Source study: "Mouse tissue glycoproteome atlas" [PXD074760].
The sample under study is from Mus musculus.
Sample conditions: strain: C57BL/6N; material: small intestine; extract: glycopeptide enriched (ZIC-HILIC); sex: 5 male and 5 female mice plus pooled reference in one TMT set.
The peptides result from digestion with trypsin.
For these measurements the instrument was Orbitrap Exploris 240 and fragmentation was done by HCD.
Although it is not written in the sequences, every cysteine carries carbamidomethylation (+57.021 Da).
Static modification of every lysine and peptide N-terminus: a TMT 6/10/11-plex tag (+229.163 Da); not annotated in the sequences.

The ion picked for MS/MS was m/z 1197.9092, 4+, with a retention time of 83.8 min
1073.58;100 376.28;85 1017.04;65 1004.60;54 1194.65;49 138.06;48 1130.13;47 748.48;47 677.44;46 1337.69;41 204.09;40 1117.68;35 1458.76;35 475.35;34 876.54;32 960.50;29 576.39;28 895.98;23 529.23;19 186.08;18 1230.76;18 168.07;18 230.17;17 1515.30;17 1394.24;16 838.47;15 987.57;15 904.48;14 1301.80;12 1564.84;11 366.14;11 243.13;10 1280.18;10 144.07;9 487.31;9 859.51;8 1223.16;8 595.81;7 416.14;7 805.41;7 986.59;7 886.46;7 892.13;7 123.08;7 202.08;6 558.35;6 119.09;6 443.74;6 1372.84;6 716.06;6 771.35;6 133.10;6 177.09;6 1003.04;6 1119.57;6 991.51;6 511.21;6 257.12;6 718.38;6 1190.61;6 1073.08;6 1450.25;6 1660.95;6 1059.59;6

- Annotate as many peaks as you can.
  202.08 internal-SN
230.17 intact tag
243.13 internal-EL
257.12 internal-QQ
376.28 y1
416.14 internal-EGND
475.35 y2
487.31 b3
558.35 b4
576.39 y3
677.44 y4
718.38 b5
748.48 y5
805.41 b6
838.47 b12^2+
859.51 y6-17
876.54 y6
886.46 b7-18
895.98 b13^2+
904.48 b7
960.50 b14^2+
986.59 y7-18
987.57 y7-17
991.51 b8
1004.60 y7
1017.04 b15^2+
1073.58 b16^2+
1117.68 y8
1119.57 b9
1130.13 b17^2+
1190.61 b10
1194.65 b18^2+
1223.16 b19^2+
1230.76 y9
1280.18 b20^2+
1301.80 y10
1337.69 b21^2+
1372.84 y11
1394.24 b22^2+
1450.25 b23-17^2+
1458.76 b23^2+
1515.30 b24^2+
1564.84 b25^2+
1660.95 y14

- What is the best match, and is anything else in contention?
  TGVACSVSQAQKDELILEGNDIELVSNSAALIQQATTVK
Confidence: 99%

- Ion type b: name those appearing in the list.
  b3, b4, b5, b6, b7, b8, b9, b10, b12, b13, b14, b15, b16, b17, b18, b19, b20, b21, b22, b23, b24 and b25.

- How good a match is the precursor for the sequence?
  The error is +5.0 ppm relative to the theoretical m/z of 1197.9032.

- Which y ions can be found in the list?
  y1, y2, y3, y4, y5, y6, y7, y8, y9, y10, y11 and y14.

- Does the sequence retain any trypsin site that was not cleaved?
  1 left uncut: after K12.